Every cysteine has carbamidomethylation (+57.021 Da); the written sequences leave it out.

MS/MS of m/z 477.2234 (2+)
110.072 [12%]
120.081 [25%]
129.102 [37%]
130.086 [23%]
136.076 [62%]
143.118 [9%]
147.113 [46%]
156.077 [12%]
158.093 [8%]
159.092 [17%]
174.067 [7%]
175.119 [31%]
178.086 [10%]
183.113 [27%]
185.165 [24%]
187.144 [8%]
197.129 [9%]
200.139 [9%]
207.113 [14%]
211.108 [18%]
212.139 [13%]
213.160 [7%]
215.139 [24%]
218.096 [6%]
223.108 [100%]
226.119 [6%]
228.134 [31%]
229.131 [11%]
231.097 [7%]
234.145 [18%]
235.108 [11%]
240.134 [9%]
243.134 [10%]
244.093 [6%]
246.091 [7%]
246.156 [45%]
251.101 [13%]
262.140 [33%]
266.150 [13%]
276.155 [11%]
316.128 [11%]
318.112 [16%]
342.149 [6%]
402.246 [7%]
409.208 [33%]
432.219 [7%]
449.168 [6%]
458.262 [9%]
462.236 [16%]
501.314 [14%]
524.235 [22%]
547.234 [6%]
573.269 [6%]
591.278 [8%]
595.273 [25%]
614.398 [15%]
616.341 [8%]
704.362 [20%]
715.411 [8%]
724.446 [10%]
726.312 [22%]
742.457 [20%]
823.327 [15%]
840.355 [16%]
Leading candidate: LNMADFDK
Confidence: firm
Mods: none
Formula: C41H64N10O14S
Theoretical neutral mass: 952.4324 Da
Mass error: -0.2 ppm
Share of listed intensity explained: 34%
Backbone bonds with an ion: 7 of 7
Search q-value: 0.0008
Stretches of unproven order: none
Labelled peaks:
- Imm-F, 120.081
- y1-H2O, 129.102
- y1-NH3, 130.086
- y1, 147.113
- a2, 200.139
- b2-NH3, 211.108
- b2, 228.134
- y2, 262.140
- internal MAD, 318.112
- b3-NH3, 342.149
- y3, 409.208
- internal ADFD, 449.168
- y4, 524.235
- y5, 595.273
- y6, 726.312
- y7-NH3, 823.327
- y7, 840.355

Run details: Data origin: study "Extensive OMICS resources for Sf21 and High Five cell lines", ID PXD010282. Species in the dataset: Spodoptera frugiperda and Trichoplusia ni. Sample conditions: strain: Sf21; material: cells; extract: tryptic peptides, high pH reversed-phase prefractionated; method: MaxQuant Andromeda peak list, HCD FTMS. Digestion: trypsin. Where isotope peaks gave a fragment's charge, it was converted to its singly charged m/z.